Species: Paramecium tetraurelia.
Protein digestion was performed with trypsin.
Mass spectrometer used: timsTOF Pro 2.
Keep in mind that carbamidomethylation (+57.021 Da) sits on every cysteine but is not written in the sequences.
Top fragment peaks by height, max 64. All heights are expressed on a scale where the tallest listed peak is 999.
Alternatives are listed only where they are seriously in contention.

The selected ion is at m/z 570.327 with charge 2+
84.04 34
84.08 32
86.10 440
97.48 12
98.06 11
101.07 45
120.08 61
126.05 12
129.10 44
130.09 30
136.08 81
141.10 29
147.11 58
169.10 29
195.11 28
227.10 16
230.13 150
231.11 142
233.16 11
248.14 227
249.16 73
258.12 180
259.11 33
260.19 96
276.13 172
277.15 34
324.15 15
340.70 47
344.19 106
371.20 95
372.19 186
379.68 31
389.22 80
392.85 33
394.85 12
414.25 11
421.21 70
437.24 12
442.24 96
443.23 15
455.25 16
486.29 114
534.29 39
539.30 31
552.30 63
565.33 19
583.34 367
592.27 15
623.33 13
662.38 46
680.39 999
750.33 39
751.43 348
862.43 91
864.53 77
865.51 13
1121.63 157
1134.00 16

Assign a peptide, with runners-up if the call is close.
{"QFIAPPPELK": "99%"}

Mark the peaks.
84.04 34 immonium E-H2O
84.08 32 immonium K-NH3
86.10 440 immonium L/I
97.48 12 ?
98.06 11 ?
101.07 45 a1+
120.08 61 immonium F
126.05 12 ?
129.10 44 y1-H2O+
130.09 30 y1-NH3+
136.08 81 ?
141.10 29 internal-AP-CO
147.11 58 y1+
169.10 29 internal-AP
195.11 28 internal-PP
227.10 16 internal-PE
230.13 150 ?
231.11 142 ?
233.16 11 ?
248.14 227 a2+
249.16 73 ?
258.12 180 b2-H2O+
259.11 33 b2-NH3+
260.19 96 y2+
276.13 172 b2+
277.15 34 ?
324.15 15 internal-PPE
340.70 47 y6++
344.19 106 ?
371.20 95 b3-H2O+
372.19 186 b3-NH3+
379.68 31 ?
389.22 80 b3+
392.85 33 ?
394.85 12 ?
414.25 11 ?
421.21 70 internal-PPPE
437.24 12 internal-PPEL
442.24 96 b4-H2O+
443.23 15 b4-NH3+
455.25 16 ?
486.29 114 y4+
534.29 39 internal-PPPEL
539.30 31 b5-H2O+
552.30 63 ?
565.33 19 y5-H2O+
583.34 367 y5+
592.27 15 ?
623.33 13 ?
662.38 46 y6-H2O+
680.39 999 y6+
750.33 39 ?
751.43 348 y7+
862.43 91 ?
864.53 77 ?
865.51 13 ?
1121.63 157 ?
1134.00 16 ?